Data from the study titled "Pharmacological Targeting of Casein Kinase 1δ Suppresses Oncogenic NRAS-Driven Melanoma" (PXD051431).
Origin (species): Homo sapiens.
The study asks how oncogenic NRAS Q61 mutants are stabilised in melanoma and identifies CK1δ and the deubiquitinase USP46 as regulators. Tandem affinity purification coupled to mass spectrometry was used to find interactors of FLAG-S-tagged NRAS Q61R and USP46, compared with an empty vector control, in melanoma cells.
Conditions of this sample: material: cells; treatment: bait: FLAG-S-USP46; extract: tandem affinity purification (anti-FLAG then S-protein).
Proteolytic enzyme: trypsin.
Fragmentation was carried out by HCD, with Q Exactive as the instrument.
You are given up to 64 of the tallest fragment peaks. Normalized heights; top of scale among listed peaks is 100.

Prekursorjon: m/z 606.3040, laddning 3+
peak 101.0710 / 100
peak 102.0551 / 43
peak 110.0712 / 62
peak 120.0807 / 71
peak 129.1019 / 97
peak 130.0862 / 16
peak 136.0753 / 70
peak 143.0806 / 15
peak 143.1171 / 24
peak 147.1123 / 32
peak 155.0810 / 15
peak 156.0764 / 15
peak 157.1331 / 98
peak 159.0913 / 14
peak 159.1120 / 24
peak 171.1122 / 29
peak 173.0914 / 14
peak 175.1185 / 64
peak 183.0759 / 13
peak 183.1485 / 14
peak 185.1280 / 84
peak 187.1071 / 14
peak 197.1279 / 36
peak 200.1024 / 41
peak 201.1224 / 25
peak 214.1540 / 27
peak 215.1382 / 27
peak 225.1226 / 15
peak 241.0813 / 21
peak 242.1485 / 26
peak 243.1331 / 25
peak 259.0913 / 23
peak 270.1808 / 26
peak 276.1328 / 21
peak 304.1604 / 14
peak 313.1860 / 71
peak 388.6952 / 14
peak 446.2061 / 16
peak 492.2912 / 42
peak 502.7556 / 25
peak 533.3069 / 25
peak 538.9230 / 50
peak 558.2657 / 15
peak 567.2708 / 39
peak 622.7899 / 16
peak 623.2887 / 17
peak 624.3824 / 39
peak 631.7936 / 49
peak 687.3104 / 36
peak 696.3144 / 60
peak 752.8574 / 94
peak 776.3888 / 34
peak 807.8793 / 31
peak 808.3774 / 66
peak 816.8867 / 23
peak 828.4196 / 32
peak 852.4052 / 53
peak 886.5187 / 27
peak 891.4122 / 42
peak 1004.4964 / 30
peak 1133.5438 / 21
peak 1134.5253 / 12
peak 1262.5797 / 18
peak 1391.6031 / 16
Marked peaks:
imm(Q): 101.0710
imm(E): 102.0551
a2: 157.1331
y1: 175.1185
b2: 185.1280
internal AQ: 200.1024
internal QL-CO: 214.1540
internal LE-CO: 215.1382
internal LE-H2O: 225.1226
internal EE-H2O: 241.0813
internal QL: 242.1485
internal LE: 243.1331
internal EE: 259.0913
y2: 304.1604
b3: 313.1860
y6(2+): 388.6952
y7(2+): 446.2061
y8(2+): 502.7556
y4: 533.3069
y9-H2O(2+): 558.2657
y9(2+): 567.2708
y10-H2O(2+): 622.7899
y10-H2O(2+) iso1: 623.2887
y10(2+): 631.7936
y11-H2O(2+): 687.3104
y11(2+): 696.3144
y12(2+): 752.8574
y6: 776.3888
y13-H2O(2+): 807.8793
y13-NH3(2+): 808.3774
y13(2+): 816.8867
y14(2+): 852.4052
y7: 891.4122
y8: 1004.4964
y9: 1133.5438
y10: 1262.5797
Best match: IAQLEEQ[Deamidated]LDNETKER (near certain, 99%)
Modified residues: deamidation on Q7
Chemical formula: C75H125N21O31
Calculated mass: 1815.8850 Da
Matched intensity: 62%
Bonds covered: 12 of 14
Organism: Homo sapiens
Precursor neutral mass: 1815.890 Da